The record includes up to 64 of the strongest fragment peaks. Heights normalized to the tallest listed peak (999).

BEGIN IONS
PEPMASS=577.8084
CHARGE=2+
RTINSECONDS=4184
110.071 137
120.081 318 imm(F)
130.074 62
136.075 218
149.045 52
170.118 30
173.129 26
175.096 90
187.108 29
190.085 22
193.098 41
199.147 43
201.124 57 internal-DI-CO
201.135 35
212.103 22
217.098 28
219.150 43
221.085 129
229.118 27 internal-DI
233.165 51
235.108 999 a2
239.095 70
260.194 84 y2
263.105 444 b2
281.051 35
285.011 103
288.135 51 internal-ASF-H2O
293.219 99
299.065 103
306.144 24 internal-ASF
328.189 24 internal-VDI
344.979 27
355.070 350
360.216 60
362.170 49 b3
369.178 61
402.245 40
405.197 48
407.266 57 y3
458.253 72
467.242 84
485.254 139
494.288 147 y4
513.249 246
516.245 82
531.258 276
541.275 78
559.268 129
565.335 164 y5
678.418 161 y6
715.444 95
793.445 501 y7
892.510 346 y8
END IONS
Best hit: DFVDIASFIK
Probability correct: 0.99
Other possibilities: none in contention
PTMs: none | Calculated monoisotopic mass: 1153.6019 Da | Matched intensity: 51% | Bonds covered: 7 of 9 | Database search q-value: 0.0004 | Order not shown by the fragments: D1-F2, I9-K10

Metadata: enzyme=trypsin.